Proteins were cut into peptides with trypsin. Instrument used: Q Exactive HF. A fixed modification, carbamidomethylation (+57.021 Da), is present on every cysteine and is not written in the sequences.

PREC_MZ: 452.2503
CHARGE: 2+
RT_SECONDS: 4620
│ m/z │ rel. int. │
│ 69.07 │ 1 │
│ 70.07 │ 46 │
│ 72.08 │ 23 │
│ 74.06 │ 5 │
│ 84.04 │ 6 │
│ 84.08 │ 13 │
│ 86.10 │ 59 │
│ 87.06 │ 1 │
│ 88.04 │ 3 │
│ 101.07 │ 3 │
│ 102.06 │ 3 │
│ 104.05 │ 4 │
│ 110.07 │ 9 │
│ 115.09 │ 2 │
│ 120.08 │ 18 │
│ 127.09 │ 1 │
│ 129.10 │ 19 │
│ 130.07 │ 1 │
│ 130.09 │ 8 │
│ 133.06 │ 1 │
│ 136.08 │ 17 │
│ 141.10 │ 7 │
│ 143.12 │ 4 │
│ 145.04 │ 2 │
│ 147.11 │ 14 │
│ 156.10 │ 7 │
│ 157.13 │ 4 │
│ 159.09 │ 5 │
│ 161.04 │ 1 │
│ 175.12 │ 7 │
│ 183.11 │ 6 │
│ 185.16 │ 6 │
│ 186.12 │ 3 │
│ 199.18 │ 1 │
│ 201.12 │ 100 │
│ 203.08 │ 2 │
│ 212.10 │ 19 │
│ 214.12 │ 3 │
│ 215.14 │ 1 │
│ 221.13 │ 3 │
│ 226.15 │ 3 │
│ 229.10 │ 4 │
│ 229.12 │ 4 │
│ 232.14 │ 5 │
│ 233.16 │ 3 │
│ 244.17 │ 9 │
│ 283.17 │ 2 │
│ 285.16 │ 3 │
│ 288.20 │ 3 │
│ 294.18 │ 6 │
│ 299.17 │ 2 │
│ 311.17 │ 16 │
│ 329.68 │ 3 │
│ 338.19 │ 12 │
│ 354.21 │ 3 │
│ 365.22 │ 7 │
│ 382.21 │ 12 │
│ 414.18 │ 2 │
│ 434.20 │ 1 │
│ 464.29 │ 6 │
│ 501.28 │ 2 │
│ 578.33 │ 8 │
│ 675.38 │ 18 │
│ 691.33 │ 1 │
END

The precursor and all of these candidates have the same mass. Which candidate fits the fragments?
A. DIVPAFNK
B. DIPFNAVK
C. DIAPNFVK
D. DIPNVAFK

Answer D: DIPNVAFK.

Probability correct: 99%
Fragment matches: y1 +K at 147.11; y2 +F at 294.18; y3 +A at 365.22; y4 +V at 464.29; y5 +N at 578.33; y6 +P at 675.38; y6++ at 338.19; b2 +DI at 229.12; y1-H2O at 129.10; y1-NH3 at 130.09; y6-NH3++ at 329.68; a1 at 88.04; a2 at 201.12; int(NV-CO) at 186.12; int(PN) at 212.10; int(NV) at 214.12; int(NVA) at 285.16; int(PNV) at 311.17; int(PNVA) at 382.21; imm. P at 70.07; imm. V at 72.08; imm. K-NH3 at 84.08; imm. L/I at 86.10; imm. N at 87.06; imm. F at 120.08